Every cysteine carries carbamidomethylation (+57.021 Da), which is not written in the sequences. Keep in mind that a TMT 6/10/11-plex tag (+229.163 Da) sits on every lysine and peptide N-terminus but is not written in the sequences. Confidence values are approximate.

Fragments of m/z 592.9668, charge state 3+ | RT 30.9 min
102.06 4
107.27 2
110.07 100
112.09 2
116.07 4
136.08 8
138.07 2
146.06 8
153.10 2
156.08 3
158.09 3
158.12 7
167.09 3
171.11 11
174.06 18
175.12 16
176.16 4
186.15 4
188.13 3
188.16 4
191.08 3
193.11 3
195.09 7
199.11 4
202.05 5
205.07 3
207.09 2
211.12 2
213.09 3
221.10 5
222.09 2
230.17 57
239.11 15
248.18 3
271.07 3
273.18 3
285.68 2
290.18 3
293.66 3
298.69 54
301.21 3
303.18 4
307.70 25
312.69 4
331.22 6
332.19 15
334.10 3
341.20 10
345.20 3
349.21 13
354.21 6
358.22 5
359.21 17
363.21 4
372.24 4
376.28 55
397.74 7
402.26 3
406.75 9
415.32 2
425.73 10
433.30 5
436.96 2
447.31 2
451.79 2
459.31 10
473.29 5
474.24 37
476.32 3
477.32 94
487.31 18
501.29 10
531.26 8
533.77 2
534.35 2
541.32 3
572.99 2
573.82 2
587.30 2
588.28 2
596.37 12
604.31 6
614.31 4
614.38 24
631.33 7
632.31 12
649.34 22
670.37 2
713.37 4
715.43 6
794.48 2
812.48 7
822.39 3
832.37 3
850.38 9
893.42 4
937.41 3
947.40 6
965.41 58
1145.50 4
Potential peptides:
- EDGTW(+31.99)DPTHTK 0.90
Modified residues: dioxidation on W5
Molecular formula: C71[13C]8H119N17[15N]2O27
Monoisotopic mass: 1775.8732 Da
Share of listed intensity explained: 69%
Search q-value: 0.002
Taxon: Mus musculus
Measured neutral mass: 1775.879 Da
Residues whose order the peaks leave open: none
Peak labels: 376.28 [y1], 477.32 [y2], 614.38 [y3], 307.70 [y3++], 715.43 [y4], 358.22 [y4++], 812.48 [y5], 406.75 [y5++], 359.21 [b1], 474.24 [b2], 531.26 [b3], 632.31 [b4], 850.38 [b5], 965.41 [b6], 459.31 [y2-H2O], 596.37 [y3-H2O], 298.69 [y3-H2O++], 349.21 [y4-H2O++], 794.48 [y5-H2O], 397.74 [y5-H2O++], 614.31 [b4-H2O], 832.37 [b5-H2O], 947.40 [b6-H2O], 1145.50 [b8-H2O], 331.22 [a1], 604.31 [a4], 822.39 [a5], 937.41 [a6], 171.11 [internal-PT-CO], 199.11 [internal-PT], 211.12 [internal-TH-CO], 213.09 [internal-DP], 221.10 [internal-TH-H2O], 239.11 [internal-TH], 334.10 [internal-W(+31.99)D], 102.06 [immonium E], 110.07 [immonium H], 230.17 [tag ion]

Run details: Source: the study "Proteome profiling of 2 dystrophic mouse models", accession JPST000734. The sample was obtained from Mus musculus. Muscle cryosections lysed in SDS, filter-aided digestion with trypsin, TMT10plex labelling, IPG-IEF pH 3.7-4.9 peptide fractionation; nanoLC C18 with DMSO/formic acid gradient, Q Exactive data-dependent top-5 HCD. Experimental condition: strain: C57BL/6 background; material: tibialis anterior muscle; health: mixed: healthy and Duchenne muscular dystrophy models; time: 16 weeks of age; multiplexed genotypes: wild type, mdx, mdx52 (3 mice each); fraction: IEF fraction 39. The digest was prepared with trypsin. The instrument in this experiment was Q Exactive; ions were fragmented by HCD.